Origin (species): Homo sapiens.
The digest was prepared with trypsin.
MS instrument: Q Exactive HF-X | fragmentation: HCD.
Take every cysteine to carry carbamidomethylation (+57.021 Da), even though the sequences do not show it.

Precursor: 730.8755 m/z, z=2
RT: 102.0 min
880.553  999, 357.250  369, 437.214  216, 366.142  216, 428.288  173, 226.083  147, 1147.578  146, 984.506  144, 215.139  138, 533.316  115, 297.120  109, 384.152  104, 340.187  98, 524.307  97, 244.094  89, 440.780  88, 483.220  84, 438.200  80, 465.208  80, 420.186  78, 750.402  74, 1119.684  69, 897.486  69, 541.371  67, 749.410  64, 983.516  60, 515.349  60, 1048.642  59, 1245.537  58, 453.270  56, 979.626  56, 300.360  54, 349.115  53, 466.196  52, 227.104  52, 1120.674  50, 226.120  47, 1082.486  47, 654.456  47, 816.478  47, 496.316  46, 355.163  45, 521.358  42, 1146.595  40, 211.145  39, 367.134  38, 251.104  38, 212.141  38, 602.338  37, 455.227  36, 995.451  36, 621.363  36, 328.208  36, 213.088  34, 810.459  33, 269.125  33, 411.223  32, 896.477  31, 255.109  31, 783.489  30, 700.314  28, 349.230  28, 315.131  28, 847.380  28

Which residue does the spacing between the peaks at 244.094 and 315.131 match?
The residue mass of alanine (A) is 71.037, which matches the gap of 71.037.

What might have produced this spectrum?
1) ENAS[Phospho]VPELLAPIK | near certain, 99%

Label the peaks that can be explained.
m/z 357.25: y3
m/z 428.29: y4
m/z 541.37: y5
m/z 654.46: y6
m/z 880.55: y8
m/z 440.78: y8 2+
m/z 979.63: y9
m/z 244.09: b2
m/z 315.13: b3
m/z 1048.64: y10-H3PO4
m/z 1119.68: y11-H3PO4
m/z 226.08: b2-H2O
m/z 297.12: b3-H2O
m/z 384.15: b4-H3PO4
m/z 483.22: b5-H3PO4
m/z 211.15: int(PI)
m/z 227.10: int(PE)
m/z 340.19: int(PEL)
m/z 453.27: int(PELL)
m/z 524.31: int(PELLA)
m/z 621.36: int(PELLAP)

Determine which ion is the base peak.
Ion y8 is the peak at m/z 880.553: the last 8 residues (PELLAPIK), charge 1+.

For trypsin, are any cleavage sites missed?
No, none.